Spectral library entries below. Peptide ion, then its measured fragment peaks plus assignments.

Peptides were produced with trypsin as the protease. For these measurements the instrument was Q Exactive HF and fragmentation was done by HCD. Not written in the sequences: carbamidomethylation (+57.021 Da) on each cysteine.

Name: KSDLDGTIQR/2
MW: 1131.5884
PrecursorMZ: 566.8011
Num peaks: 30
115.087 5
129.102 93
136.076 9
147.113 6
154.051 9
171.076 8
175.119 35 y1
216.134 6 b2
257.514 5
302.088 59
303.177 7 y2
314.132 6 b3-NH3
331.158 7 b3
388.208 5
444.239 5 b4
503.277 8
524.568 6
557.795 34 prec-H2O++
558.288 26 prec-NH3++
559.273 8 b5
572.575 5
574.329 49 y5
659.801 10
689.354 34 y6
701.317 22
733.322 7
802.441 29 y7
917.464 33 y8
986.476 8 y9-H2O
1004.503 100 y9
Chance of being right: 99%

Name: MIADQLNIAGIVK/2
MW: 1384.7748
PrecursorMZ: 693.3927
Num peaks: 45
104.053 11 imm M
115.301 2
120.081 4
129.102 2 y1-H2O
147.113 5 y1
157.133 3 internal-IA-CO
168.092 2
172.115 15
173.129 19
185.129 5 internal-IA
185.165 13 internal-IV-CO
187.072 4 internal-AD
201.123 8
208.606 17
208.632 10
213.160 4 internal-IV
215.139 2
217.137 100 a2
242.150 3 internal-QL
245.132 42 b2
246.181 8 y2
260.106 3
302.086 12
315.129 4 internal-ADQ
316.168 11 b3
416.287 12 y4
431.198 3 b4
487.326 17 y5
491.247 3
516.252 3
542.249 2
559.253 3 b5
590.312 3
600.409 4 y6
714.450 20 y7
770.371 2
774.428 3
775.434 4
781.507 3
827.539 18 y8
938.574 3 y9-NH3
955.594 9 y9
1070.626 18 y10
1124.648 3
1141.658 45 y11
Chance of being right: 99%

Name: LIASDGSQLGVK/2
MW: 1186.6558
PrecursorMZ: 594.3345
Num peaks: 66
106.829 3
111.782 1
120.081 10
129.103 7 y1-H2O
130.087 1 y1-NH3
136.076 15
141.102 1
147.113 5 y1
157.134 1 internal-IA-CO
158.093 1
159.077 2 internal-AS
173.128 18
175.119 5
184.650 1
185.129 2 internal-IA
193.098 2
199.159 2
199.181 100 a2
201.124 3
207.112 2
219.150 3
227.176 40 b2
235.107 1
237.123 6
244.165 2
246.175 1
249.124 2
265.118 2
276.733 1
277.118 2
298.213 5 b3
302.079 10
303.203 7 y3
314.172 2
399.206 1
406.204 2
416.284 6 y4
472.246 1 y10-H2O++
486.194 2
498.277 1
499.282 1
528.209 1
544.347 2 y5
569.264 5
577.292 2
584.792 1
611.367 1
612.369 2
613.374 2
682.387 2
683.402 1
688.401 16 y7
777.408 2
783.404 2
803.431 14 y8
815.388 2
863.389 1
890.455 24 y9
912.442 3
924.477 2 b10-H2O
928.432 2
941.416 3
943.482 4 y10-H2O
961.496 94 y10
992.420 1
1041.503 2
Chance of being right: 99%